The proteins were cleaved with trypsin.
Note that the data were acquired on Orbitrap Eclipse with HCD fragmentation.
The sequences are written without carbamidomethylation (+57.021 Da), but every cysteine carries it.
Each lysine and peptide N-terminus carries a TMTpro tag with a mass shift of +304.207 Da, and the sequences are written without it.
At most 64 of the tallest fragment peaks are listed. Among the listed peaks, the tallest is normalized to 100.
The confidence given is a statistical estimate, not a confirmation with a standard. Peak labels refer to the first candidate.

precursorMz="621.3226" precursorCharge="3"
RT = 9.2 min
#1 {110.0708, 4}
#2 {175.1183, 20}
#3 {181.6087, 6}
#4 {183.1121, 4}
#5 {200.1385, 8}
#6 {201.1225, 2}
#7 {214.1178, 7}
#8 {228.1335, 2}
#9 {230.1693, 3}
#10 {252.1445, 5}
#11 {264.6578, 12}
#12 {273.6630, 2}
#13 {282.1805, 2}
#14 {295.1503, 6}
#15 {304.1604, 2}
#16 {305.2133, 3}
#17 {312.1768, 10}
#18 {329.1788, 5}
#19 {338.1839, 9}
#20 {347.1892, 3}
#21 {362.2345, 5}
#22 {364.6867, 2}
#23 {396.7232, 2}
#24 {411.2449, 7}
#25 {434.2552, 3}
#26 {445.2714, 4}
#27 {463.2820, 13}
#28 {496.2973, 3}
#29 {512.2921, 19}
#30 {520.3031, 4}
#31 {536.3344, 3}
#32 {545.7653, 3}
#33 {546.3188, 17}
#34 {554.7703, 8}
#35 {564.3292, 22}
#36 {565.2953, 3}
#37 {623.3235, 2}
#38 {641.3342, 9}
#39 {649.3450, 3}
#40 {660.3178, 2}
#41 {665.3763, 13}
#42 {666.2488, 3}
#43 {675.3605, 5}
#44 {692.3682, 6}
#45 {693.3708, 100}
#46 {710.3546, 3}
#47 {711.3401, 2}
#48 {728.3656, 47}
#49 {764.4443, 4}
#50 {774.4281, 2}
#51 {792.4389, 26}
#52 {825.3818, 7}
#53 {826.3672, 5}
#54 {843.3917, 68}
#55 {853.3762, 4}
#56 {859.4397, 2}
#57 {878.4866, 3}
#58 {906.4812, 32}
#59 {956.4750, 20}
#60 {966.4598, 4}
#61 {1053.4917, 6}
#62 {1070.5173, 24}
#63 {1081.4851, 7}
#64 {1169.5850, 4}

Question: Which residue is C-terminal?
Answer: Arginine, symbol R.

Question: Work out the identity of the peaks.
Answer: 175.1183 (y(1) +R), 312.1768 (y(2) +H), 411.2449 (y(3) +V), 512.2921 (y(4) +T), 641.3342 (y(5) +E), 728.3656 (y(6) +S), 364.6867 (y(6)^2+), 843.3917 (y(7) +D), 956.4750 (y(8) +I), 1070.5173 (y(9) +N), 1169.5850 (y(10) +V), 362.2345 (b(1) +G), 463.2820 (b(2) +T), 564.3292 (b(3) +T), 693.3708 (b(4) +E), 792.4389 (b(5) +V), 906.4812 (b(6) +N), 295.1503 (y(2)-NH3), 623.3235 (y(5)-H2O), 710.3546 (y(6)-H2O), 711.3401 (y(6)-NH3), 825.3818 (y(7)-H2O), 826.3672 (y(7)-NH3), 1053.4917 (y(9)-NH3), 445.2714 (b(2)-H2O), 546.3188 (b(3)-H2O), 675.3605 (b(4)-H2O), 774.4281 (b(5)-H2O), 536.3344 (a(3)), 665.3763 (a(4)), 764.4443 (a(5)), 878.4866 (a(6)), 183.1121 (TV-H2O internal), 200.1385 (NI-CO internal), 201.1225 (TV internal), 214.1178 (VN internal), 228.1335 (NI internal), 338.1839 (TVH internal), 110.0708 (H immonium), 305.2133 (cleaved tag)

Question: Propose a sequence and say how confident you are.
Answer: GTTEVNIDSETVHR [firm, 99%]

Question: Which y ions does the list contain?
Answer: y1, y2, y3, y4, y5, y6, y7, y8, y9 and y10.